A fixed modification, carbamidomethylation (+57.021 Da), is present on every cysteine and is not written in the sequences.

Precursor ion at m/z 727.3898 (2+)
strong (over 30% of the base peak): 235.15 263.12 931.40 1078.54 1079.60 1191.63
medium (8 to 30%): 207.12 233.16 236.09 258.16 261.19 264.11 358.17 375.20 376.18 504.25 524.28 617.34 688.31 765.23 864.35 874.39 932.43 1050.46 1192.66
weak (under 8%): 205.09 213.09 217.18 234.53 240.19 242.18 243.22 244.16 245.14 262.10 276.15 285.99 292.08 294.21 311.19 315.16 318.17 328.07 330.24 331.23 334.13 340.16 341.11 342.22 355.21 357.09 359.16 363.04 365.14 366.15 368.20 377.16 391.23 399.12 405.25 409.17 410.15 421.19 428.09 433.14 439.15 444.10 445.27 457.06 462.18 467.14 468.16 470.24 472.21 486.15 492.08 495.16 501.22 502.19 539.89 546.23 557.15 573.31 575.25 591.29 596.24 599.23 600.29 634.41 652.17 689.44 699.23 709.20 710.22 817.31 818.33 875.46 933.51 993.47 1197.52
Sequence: YVIFGGEALELSR
Posterior probability: 99%
Modified residues: none
Molecular formula: C67H104N16O20
Precursor mass error: +2.6 ppm
Intensity explained: 55%
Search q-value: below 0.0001
Protein's organism: Bacillus subtilis
Measured neutral mass: 1452.765 Da
What each peak is: a(2) = 235.15, y(2)-H2O = 244.16, y(2) = 262.10, b(2) = 263.12, b(3)-H2O or y(3)-NH3 = 358.17, y(3) = 375.20, b(3) = 376.18, b(3) isotope = 377.16, y(4) = 504.25, y(5) = 617.34, y(6) = 688.31, y(6) isotope = 689.44, y(8) = 874.39, y(8) isotope = 875.46, y(9) = 931.40, y(10) = 1078.54, y(11) = 1191.63

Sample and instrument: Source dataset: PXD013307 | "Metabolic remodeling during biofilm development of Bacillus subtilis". In terms of species, the sample is from Bacillus subtilis subsp. subtilis NCIB 3610 = ATCC 6051 = DSM 10. Sample details: strain: NCIB 3610; material: pellicle biofilm cells; time: 28 h. The digesting enzyme was trypsin. Method used for fragmentation: HCD. Fragments were measured at unit resolution, so match them within 0.5 m/z.